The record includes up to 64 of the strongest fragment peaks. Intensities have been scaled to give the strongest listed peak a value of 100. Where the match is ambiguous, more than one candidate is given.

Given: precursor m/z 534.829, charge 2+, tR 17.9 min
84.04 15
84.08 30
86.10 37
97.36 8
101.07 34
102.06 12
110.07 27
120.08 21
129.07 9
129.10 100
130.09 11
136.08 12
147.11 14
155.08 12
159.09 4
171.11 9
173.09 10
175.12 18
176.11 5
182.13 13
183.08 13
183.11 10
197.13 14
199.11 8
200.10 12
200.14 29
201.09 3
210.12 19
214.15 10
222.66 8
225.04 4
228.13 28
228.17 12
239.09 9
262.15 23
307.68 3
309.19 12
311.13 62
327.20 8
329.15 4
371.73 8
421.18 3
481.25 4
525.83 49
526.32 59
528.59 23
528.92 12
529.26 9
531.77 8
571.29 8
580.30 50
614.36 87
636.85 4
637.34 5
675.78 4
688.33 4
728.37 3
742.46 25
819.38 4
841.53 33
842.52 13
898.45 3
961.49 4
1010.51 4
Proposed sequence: QVVKPGLATR 0.90
Calculated monoisotopic mass: 1067.6451 Da; Matched intensity: 48%; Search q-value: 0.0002; Source protein: Bifunctional protein GlmU (glmU, A1AZN6); Organism: Paracoccus denitrificans; Precursor neutral mass: 1067.643 Da; Order not fixed by the main ion series: Q1-V2, P5-T9
Fragment assignments:
84.04 → imm. Q-NH3
84.08 → imm. K-NH3
86.10 → imm. L/I
101.07 → a1+
155.08 → internal PG
171.11 → internal GL
173.09 → internal AT
175.12 → y1+
200.14 → a2+
210.12 → b2-H2O+
228.13 → b2+
228.17 → internal VK
307.68 → y6++
309.19 → b3-H2O+
327.20 → b3+
371.73 → y7++
525.83 → precursor-H2O++
526.32 → precursor-NH3++
614.36 → y6+
742.46 → y7+
841.53 → y8+

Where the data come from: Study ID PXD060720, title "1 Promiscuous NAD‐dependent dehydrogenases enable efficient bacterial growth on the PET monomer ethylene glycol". This one is from Paracoccus denitrificans SD1. The protein sample was treated with trypsin for digestion. MS2 spectra: HCD, acquired on Orbitrap Exploris 480.